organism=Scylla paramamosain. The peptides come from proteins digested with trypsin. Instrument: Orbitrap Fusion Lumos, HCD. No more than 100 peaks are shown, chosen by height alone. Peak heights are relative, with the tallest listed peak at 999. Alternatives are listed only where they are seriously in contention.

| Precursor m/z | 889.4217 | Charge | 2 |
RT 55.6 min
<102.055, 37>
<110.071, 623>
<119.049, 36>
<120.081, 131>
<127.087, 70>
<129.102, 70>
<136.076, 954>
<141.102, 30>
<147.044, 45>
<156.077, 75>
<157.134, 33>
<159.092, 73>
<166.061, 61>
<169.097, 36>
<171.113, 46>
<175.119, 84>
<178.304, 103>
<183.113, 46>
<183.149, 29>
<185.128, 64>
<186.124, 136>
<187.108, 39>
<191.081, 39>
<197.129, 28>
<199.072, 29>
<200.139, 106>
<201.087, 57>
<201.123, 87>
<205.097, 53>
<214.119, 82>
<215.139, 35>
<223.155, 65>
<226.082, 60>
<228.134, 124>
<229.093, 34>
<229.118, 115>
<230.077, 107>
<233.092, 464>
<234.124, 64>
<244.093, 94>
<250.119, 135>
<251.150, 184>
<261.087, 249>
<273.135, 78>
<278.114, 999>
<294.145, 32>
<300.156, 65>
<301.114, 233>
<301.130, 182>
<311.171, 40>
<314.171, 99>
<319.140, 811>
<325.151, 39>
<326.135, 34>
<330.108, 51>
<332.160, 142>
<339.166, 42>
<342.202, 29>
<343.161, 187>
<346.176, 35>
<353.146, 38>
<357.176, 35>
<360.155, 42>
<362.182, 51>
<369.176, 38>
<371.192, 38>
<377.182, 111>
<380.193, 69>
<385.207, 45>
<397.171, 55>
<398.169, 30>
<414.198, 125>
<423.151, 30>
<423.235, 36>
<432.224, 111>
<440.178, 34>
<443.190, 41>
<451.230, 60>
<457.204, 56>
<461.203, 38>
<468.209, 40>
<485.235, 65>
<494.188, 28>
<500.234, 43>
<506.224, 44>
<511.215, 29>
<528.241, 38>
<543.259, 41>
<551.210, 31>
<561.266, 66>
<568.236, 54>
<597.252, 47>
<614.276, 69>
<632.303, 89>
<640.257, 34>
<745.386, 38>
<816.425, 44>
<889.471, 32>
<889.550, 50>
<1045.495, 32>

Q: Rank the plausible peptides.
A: YNVENINDALAEIHY
Probability correct: 0.99

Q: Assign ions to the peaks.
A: 319.140 [y2]; 432.224 [y3]; 561.266 [y4]; 632.303 [y5]; 745.386 [y6]; 816.425 [y7]; 1045.495 [y9]; 278.114 [b2]; 377.182 [b3]; 506.224 [b4]; 301.130 [y2-H2O]; 543.259 [y4-H2O]; 261.087 [b2-NH3]; 360.155 [b3-NH3]; 250.119 [a2]; 157.134 [int(AL-CO)]; 185.128 [int(AL)]; 186.124 [int(NV-CO)]; 200.139 [int(NI-CO)]; 201.087 [int(AE)]; 201.123 [int(VE-CO)]; 214.119 [int(NV)]; 223.155 [int(IH-CO)]; 226.082 [int(EN-H2O)]; 228.134 [int(NI)]; 229.118 [int(VE)]; 230.077 [int(ND)]; 244.093 [int(EN)]; 251.150 [int(IH)]; 300.156 [int(DAL)]; 301.114 [int(NDA)]; 314.171 [int(LAE)]; 325.151 [int(NVE-H2O)]; 339.166 [int(ENI-H2O)]; 343.161 [int(NVE)]; 357.176 [int(ENI)]; 362.182 [int(EIH-H2O)]; 371.192 [int(DALA)]; 380.193 [int(EIH)]; 385.207 [int(ALAE)]; 414.198 [int(INDA)]; 451.230 [int(AEIH)]; 457.204 [int(NVEN)]; 102.055 [imm. E]; 110.071 [imm. H]; 136.076 [imm. Y]

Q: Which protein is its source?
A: Discoidal lipoprotein and beta-glucan binding protein (A0A7T1ND56), residues 3663 to 3677; it is shared, with other genes numbering 1.

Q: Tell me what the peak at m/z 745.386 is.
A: m/z 745.386 is y6: the last 6 residues (LAEIHY), charge 1+.

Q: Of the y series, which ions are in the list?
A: y2, y3, y4, y5, y6, y7 and y9.

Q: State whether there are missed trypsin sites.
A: Count: 0.